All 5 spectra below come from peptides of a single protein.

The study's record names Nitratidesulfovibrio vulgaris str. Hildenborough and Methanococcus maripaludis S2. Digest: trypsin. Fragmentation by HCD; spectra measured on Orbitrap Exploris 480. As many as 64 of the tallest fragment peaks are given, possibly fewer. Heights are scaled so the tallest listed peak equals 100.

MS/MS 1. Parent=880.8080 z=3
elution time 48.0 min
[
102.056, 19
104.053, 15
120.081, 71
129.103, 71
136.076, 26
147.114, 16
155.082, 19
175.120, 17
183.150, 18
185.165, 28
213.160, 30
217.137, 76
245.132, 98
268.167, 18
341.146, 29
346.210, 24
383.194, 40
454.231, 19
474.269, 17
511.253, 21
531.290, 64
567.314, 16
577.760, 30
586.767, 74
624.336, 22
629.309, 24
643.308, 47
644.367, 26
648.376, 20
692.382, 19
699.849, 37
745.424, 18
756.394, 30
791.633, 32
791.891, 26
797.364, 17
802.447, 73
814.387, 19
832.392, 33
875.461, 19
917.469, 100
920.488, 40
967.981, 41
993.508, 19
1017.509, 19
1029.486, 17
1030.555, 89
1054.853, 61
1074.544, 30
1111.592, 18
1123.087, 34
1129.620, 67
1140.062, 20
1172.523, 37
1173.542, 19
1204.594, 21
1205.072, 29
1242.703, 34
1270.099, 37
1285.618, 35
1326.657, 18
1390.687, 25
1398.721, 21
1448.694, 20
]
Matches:
1. EMKDLTNPNEIILVIDGTLGQQAK: 0.99
Fragment assignments: [(102.056, "a1"), (104.053, "M immonium"), (129.103, "y1-H2O"), (147.114, "y1"), (185.165, "internal LV-CO"), (213.160, "internal LV"), (341.146, "internal PNE"), (346.210, "y3"), (454.231, "internal PNEI"), (474.269, "y4"), (531.290, "y5"), (567.314, "internal PNEII"), (577.760, "b10-H2O^2"), (586.767, "b10^2"), (643.308, "b11^2"), (644.367, "y6"), (699.849, "b12^2"), (745.424, "y7"), (756.394, "b13^2"), (802.447, "y8"), (814.387, "b7-H2O"), (832.392, "b7"), (917.469, "y9"), (1030.555, "y10"), (1111.592, "y11-H2O"), (1129.620, "y11"), (1172.523, "b10"), (1242.703, "y12"), (1285.618, "b11"), (1398.721, "b12")]

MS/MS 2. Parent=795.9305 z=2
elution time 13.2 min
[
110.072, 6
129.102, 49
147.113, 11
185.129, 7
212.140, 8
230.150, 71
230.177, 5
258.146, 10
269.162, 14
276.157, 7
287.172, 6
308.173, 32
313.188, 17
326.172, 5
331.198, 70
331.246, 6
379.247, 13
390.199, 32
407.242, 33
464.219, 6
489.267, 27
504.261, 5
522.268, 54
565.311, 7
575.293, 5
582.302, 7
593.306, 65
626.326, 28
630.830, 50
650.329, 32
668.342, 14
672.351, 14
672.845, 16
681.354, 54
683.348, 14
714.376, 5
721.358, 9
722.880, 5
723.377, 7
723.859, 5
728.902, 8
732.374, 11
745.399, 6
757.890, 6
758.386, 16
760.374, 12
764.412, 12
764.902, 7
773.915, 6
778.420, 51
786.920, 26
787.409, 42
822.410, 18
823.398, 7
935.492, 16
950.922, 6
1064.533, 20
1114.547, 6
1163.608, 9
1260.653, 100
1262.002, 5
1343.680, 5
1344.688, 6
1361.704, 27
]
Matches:
1. TKTPVEITKEGMEK: 0.99
Fragment assignments: [(129.102, "y1-H2O"), (147.113, "y1"), (212.140, "b2-H2O"), (230.150, "b2"), (258.146, "y2-H2O"), (276.157, "y2"), (313.188, "b3-H2O"), (326.172, "internal PVE"), (331.198, "b3"), (464.219, "y4"), (582.302, "y10^2"), (630.830, "y11^2"), (672.351, "y12-H2O^2"), (672.845, "y12-NH3^2"), (681.354, "y12^2"), (721.358, "y6"), (722.880, "b13^2"), (723.377, "b13^2 13C"), (745.399, "y13^2"), (786.920, "prec-H2O^2"), (787.409, "prec-NH3^2"), (822.410, "y7"), (935.492, "y8"), (1064.533, "y9"), (1163.608, "y10"), (1260.653, "y11"), (1343.680, "y12-H2O"), (1344.688, "y12-NH3"), (1361.704, "y12")]

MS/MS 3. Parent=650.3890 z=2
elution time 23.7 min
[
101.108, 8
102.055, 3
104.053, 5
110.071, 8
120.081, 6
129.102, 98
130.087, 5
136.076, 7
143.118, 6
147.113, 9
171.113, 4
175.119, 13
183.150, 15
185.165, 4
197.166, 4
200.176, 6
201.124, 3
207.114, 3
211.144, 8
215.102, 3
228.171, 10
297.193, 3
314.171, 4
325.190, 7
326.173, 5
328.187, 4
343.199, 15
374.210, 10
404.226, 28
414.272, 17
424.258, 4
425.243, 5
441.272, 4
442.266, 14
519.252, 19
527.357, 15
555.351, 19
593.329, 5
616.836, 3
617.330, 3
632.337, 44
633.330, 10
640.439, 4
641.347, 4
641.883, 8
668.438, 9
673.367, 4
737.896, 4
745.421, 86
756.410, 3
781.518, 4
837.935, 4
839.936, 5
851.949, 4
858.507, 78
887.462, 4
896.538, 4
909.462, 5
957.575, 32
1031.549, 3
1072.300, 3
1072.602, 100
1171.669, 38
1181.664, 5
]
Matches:
1. KVDVIIIDTAGR: 0.99
Fragment assignments: [(101.108, "a1"), (175.119, "y1"), (200.176, "a2"), (211.144, "b2-NH3"), (215.102, "internal VD"), (228.171, "b2"), (314.171, "internal VDV"), (325.190, "b3-H2O"), (326.173, "b3-NH3"), (328.187, "internal DVI"), (343.199, "b3"), (404.226, "y4"), (414.272, "a4"), (424.258, "b4-H2O"), (425.243, "b4-NH3"), (441.272, "internal DVII"), (442.266, "b4"), (519.252, "y5"), (527.357, "a5"), (555.351, "b5"), (632.337, "y6"), (640.439, "a6"), (668.438, "b6"), (745.421, "y7"), (781.518, "b7"), (858.507, "y8"), (896.538, "b8"), (957.575, "y9"), (1072.602, "y10"), (1171.669, "y11")]

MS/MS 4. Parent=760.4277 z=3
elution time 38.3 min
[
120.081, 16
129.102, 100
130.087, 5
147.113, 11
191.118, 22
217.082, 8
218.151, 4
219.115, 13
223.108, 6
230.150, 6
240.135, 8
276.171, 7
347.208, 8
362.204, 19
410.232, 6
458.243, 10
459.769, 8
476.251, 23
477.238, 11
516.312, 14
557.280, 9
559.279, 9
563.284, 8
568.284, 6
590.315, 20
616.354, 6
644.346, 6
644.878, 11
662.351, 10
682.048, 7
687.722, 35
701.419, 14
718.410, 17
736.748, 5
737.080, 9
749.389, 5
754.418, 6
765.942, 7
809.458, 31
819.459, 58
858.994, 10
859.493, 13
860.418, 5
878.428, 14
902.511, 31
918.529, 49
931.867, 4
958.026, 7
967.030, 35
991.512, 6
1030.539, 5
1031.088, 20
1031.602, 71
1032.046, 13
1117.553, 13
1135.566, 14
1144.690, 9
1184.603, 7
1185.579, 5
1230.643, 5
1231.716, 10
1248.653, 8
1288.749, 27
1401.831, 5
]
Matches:
1. AFKESVSEIGSILVTKLDGSAK: 0.99
Fragment assignments: [(120.081, "F immonium"), (129.102, "y1-H2O"), (130.087, "y1-NH3"), (147.113, "y1"), (191.118, "a2"), (217.082, "internal ES"), (218.151, "y2"), (219.115, "b2"), (230.150, "internal TK"), (276.171, "internal FK"), (347.208, "b3"), (362.204, "y4"), (410.232, "y8^2"), (458.243, "b4-H2O"), (459.769, "y9^2"), (476.251, "b4"), (477.238, "y5"), (516.312, "y10^2"), (559.279, "b11-H2O^2"), (563.284, "b5"), (568.284, "b11^2"), (590.315, "y6"), (644.346, "b6-H2O"), (644.878, "y13^2"), (662.351, "b6"), (687.722, "y20^3"), (701.419, "y14^2"), (718.410, "y7"), (736.748, "y21^3"), (737.080, "y21^3 13C"), (749.389, "b7"), (754.418, "prec-H2O^3"), (765.942, "y15^2"), (809.458, "y16^2"), (819.459, "y8"), (858.994, "y17^2"), (859.493, "y17^2 13C"), (860.418, "b8-H2O"), (878.428, "b8"), (902.511, "y18^2"), (918.529, "y9"), (958.026, "y19-H2O^2"), (967.030, "y19^2"), (991.512, "b9"), (1031.088, "y20^2"), (1031.602, "y10"), (1117.553, "b11-H2O"), (1135.566, "b11"), (1144.690, "y11"), (1230.643, "b12-H2O"), (1231.716, "y12"), (1248.653, "b12"), (1288.749, "y13"), (1401.831, "y14")]

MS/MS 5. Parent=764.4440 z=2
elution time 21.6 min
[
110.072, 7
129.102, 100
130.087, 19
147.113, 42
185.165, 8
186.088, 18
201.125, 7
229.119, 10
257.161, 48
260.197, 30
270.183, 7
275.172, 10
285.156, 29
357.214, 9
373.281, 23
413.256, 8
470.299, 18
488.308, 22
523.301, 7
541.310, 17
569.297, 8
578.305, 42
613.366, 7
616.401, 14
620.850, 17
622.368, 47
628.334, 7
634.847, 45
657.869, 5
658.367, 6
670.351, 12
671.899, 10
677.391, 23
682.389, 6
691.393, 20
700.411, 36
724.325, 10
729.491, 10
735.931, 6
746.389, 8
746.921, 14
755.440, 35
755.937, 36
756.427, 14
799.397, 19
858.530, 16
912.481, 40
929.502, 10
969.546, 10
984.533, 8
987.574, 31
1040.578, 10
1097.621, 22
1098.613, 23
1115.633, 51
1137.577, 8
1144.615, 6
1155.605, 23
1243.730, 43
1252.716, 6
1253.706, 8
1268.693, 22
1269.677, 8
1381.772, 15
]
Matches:
1. GAGVKQEEIKDLLK: 0.99
Fragment assignments: [(129.102, "y1-H2O"), (130.087, "y1-NH3"), (147.113, "y1"), (186.088, "b3"), (201.125, "internal DL-CO"), (229.119, "internal DL"), (257.161, "a4"), (260.197, "y2"), (285.156, "b4"), (357.214, "internal IKD"), (373.281, "y3"), (470.299, "y4-H2O"), (488.308, "y4"), (523.301, "b6-H2O"), (541.310, "b6"), (569.297, "b11-H2O^2"), (578.305, "b11^2"), (613.366, "y10-H2O^2"), (616.401, "y5"), (622.368, "y10^2"), (634.847, "b12^2"), (670.351, "b7"), (671.899, "y11^2"), (682.389, "b13-H2O^2"), (691.393, "b13^2"), (700.411, "y12^2"), (729.491, "y6"), (735.931, "y13^2"), (755.440, "prec-H2O^2"), (755.937, "prec-H2O^2 13C"), (799.397, "b8"), (858.530, "y7"), (912.481, "b9"), (987.574, "y8"), (1040.578, "b10"), (1097.621, "y9-H2O"), (1098.613, "y9-NH3"), (1115.633, "y9"), (1155.605, "b11"), (1243.730, "y10"), (1268.693, "b12"), (1381.772, "b13")]

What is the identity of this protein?
Signal recognition particle 54 kDa protein (srp54, Q6LX03, Methanococcus maripaludis).

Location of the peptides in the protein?
TKTPVEITKEGMEK (165-178), KVDVIIIDTAGR (181-192), EMKDLTNPNEIILVIDGTLGQQAK (205-228), AFKESVSEIGSILVTKLDGSAK (233-254), GAGVKQEEIKDLLK (402-415).

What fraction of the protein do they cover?
Residue count: 86 covered of 450 total (19%).